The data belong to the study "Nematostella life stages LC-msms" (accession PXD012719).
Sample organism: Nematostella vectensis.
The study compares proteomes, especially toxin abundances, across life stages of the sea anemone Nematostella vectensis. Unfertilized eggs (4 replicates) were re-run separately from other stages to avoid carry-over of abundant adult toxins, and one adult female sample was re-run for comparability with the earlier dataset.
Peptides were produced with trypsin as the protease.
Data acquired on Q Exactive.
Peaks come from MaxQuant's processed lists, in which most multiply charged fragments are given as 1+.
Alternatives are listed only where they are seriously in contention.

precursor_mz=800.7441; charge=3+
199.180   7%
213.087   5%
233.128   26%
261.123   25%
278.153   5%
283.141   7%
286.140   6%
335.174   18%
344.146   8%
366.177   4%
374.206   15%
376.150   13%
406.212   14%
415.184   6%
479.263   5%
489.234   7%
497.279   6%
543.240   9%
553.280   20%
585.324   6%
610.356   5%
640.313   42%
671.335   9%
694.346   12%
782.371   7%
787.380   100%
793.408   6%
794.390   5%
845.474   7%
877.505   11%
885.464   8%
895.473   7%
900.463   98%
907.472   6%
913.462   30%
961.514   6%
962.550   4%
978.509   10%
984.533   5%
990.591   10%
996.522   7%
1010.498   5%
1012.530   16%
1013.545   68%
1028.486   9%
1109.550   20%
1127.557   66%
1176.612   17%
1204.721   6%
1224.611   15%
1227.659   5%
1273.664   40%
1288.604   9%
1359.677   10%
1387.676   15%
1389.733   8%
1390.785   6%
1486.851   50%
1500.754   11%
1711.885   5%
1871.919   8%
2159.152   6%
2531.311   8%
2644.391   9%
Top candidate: VGEEQKELVDPYLLFSFAGMK (near certain)
Chemical formula: C111H170N24O33S
Backbone bonds with an ion: 16 of 20
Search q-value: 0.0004
Protein: C2 domain-containing protein (NEMVEDRAFT_v1g50268, A7SHC0)
Location: 204-224
Organism: Nematostella vectensis
Measured neutral mass: 2399.210 Da
Stretches of unproven order: V1-E3, E7-L8, M20-K21
Peak labels: 213.087 int. DP | 261.123 y2-NH3 | 278.153 y2 | 286.140 b3 | 335.174 y3 | 374.206 int. PYL | 376.150 int. DPY | 406.212 y4 | 415.184 b4 | 489.234 int. DPYL | 543.240 b5 | 553.280 y5 | 640.313 y6 | 671.335 b6 | 694.346 b12^2+ | 782.371 b7-H2O | 787.380 y7 | 885.464 a8 | 900.463 y8 | 913.462 b8 | 984.533 a9 | 996.522 y9-NH3 | 1012.530 b9 | 1013.545 y9 | 1109.550 b10-H2O | 1127.557 b10 | 1176.612 y10 | 1224.611 b11 | 1273.664 y11 | 1359.677 a12 | 1387.676 b12 | 1500.754 b13 | 1711.885 y15-H2O